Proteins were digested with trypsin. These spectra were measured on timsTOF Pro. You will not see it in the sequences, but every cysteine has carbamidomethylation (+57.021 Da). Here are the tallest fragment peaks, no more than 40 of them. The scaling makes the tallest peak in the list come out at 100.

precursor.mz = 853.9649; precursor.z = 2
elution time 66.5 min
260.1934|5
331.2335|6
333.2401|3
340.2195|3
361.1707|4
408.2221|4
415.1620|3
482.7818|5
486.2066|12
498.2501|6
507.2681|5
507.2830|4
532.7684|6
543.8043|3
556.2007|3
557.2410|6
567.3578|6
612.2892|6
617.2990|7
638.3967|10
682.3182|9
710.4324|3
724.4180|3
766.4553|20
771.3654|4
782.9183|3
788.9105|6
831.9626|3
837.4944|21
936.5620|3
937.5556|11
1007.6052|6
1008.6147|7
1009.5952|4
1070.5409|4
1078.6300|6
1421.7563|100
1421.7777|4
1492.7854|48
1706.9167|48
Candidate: ITAPDMAAVAGAAHVAIK
Reliability: 0.99
PTMs: none
Chemical formula: C75H127N21O22S
Precursor error: -1.9 ppm
Intensity explained: 74%
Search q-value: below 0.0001
Observed mass: 1705.915 Da
Order taken from the database: I1-T2, P4-D5, G11-A12, H14-V15, I17-K18
Ion assignments: 1421.76 y15, 1706.92 prec, 1492.79 y16, 837.49 y9, 766.46 y8, 638.40 y6, 682.32 b7-18, 1008.61 y11 iso1, 498.25 b5, 788.91 y17-17^2+, 1078.63 y12, 1007.61 y11, 331.23 y3, 567.36 y5, 260.19 y2, 771.37 b8, 936.56 y10, 415.16 int(APDM)